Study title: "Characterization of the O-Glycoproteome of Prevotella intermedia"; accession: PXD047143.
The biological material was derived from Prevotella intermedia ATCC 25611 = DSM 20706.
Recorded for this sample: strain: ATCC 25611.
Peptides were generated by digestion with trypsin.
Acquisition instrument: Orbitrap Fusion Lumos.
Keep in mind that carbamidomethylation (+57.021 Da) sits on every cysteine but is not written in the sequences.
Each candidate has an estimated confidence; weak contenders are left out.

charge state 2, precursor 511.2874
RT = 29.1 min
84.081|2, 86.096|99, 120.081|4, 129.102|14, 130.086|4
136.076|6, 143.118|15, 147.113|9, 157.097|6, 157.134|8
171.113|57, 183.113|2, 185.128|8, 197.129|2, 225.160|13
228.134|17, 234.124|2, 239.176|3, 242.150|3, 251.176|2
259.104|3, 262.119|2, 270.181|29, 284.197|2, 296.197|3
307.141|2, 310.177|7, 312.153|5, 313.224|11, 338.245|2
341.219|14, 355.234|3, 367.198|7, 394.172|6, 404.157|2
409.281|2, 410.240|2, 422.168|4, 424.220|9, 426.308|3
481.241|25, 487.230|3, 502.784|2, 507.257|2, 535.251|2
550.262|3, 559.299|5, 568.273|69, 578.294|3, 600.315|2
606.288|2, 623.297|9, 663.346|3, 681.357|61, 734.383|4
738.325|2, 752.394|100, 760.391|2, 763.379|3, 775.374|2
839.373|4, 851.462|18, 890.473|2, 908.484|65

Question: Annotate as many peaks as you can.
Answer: imm K-NH3 = 84.08, imm L/I = 86.10, y1-H2O = 129.10, y1-NH3 = 130.09, imm Y = 136.08, a2 = 143.12, y1 = 147.11, GV internal = 157.10, AL-CO internal = 157.13, b2 = 171.11, AL internal = 185.13, GVA internal = 228.13, SGGG internal = 259.10, b3 = 270.18, VAL internal = 284.20, y2 = 310.18, a4 = 313.22, b4 = 341.22, y3 = 367.20, y4 = 424.22, y5 = 481.24, y6-H2O = 550.26, y6 = 568.27, y7-H2O = 663.35, y7 = 681.36, y8-H2O = 734.38, y8 = 752.39, y9 = 851.46, y10-H2O = 890.47, y10 = 908.48

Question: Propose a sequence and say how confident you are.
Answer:
#1 IGVALSGGGYK (confidence 0.99)

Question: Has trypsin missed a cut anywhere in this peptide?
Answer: There are none.

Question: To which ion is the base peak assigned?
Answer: m/z 752.394 represents y8, namely the last 8 residues (ALSGGGYK), charge 1+.